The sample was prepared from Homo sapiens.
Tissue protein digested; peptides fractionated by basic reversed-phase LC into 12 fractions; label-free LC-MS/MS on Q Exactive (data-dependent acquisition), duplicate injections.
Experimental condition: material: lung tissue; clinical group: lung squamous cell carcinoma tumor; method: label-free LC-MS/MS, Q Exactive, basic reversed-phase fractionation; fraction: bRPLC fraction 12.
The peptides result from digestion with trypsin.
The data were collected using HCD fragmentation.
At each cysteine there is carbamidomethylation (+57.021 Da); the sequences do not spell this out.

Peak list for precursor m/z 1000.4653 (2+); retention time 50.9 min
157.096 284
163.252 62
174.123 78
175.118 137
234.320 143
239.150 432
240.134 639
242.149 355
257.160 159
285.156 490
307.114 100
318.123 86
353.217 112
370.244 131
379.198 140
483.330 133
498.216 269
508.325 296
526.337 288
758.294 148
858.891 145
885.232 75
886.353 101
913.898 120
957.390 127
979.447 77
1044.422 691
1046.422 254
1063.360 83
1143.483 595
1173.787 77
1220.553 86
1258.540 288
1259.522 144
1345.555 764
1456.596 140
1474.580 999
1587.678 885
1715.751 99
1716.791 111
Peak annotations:
* 1474.580 = y12
* 1587.678 = y13
* 1345.555 = y11
* 1044.422 = y8
* 1143.483 = y9
* 285.156 = b2
* 508.325 = b4-H2O
* 526.337 = b4
* 1258.540 = y10
* 157.096 = b1
* 498.216 = y3
* 257.160 = a2
* 758.294 = y5
* 1456.596 = y12-H2O
* 175.118 = y1
* 370.244 = int. QKL
* 957.390 = y7
* 913.898 = y15-NH3++
* 886.353 = y6
* 1715.751 = y14
* 318.123 = y2-NH3
Leading candidate: [+43.0058]-IQKLESDVSAQMEYCR (confident, 99%)
Modified residues: carbamylation on the N-terminus
Elemental formula: C82H134N24O30S2
Precursor mass error: +1.1 ppm
Matched intensity: 69%
Bonds covered: 13 of 15
Protein: Fibrinogen beta chain (FGB, P02675)
Observed mass: 1998.916 Da
Residues whose order the peaks leave open: M12-E13, Y14-C15